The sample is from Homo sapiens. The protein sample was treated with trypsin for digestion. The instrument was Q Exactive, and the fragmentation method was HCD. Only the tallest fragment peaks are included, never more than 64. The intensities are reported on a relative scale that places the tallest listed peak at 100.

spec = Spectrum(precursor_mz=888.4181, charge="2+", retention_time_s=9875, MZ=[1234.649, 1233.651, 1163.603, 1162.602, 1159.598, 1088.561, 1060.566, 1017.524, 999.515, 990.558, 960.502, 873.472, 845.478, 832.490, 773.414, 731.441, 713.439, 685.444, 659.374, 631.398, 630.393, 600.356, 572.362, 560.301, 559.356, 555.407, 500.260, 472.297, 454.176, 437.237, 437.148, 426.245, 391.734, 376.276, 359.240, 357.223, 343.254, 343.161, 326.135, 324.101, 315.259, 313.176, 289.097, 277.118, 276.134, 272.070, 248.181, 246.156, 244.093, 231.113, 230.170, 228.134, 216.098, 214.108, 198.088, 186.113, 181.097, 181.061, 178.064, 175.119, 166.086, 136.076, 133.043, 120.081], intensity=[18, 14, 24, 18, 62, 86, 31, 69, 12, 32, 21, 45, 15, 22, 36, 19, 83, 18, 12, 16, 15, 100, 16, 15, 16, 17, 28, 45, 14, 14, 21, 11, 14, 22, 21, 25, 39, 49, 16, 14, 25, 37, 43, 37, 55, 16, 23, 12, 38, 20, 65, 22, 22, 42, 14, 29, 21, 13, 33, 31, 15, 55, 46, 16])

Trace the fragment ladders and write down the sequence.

The neutral mass is 1774.822 Da for the 2+ precursor at m/z 888.4181.

b series, N-terminal end first, starting from the mass of a proton (1.007):
b1 343.254: +342.247 = L/I with the terminal +229.16
b2 472.297: +129.043 = E
b3 600.356: +128.059 = Q
b4 713.439: +113.083 = L/I
b5 873.472: +160.033 = C(+57.02)
b6 960.502: +87.030 = S
b7 1017.524: +57.022 = G
b8 1088.561: +71.037 = A
b9 1159.598: +71.037 = A
The gap from the last b ion to the whole peptide (MH+, less water) is 598.22, which corresponds to a gap that this step does not resolve

Result: [TMT6plex]-LEQLC[Carbamidomethyl]SGAA(598.22 Da), incomplete where a mass is shown. Each L may be isoleucine.

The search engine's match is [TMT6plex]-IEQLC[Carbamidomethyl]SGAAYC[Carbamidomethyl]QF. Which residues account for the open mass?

598.22 Da is YC[Carbamidomethyl]QF, whose residues add up to 598.221.
Peptide mass: 1774.822 Da (calculated).

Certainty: 0.99
Annotated peaks: 120.081: imm F, 133.043: imm C(cam), 136.076: imm Y, 166.086: y(1), 198.088: internal-SGA-H2O, 216.098: internal-SGA, 230.170: cleaved tag, 276.134: y(2)-H2O, 277.118: y(2)-NH3, 289.097: internal-C[Carbamidomethyl]Q, 315.259: a(1), 324.101: internal-YC[Carbamidomethyl], 343.254: b(1), 437.148: y(3)-NH3, 454.176: y(3), 472.297: b(2), 572.362: a(3), 600.356: b(3), 685.444: a(4), 713.439: b(4), 845.478: a(5), 873.472: b(5), 960.502: b(6), 999.515: b(7)-H2O, 1017.524: b(7), 1060.566: a(8), 1088.561: b(8), 1159.598: b(9)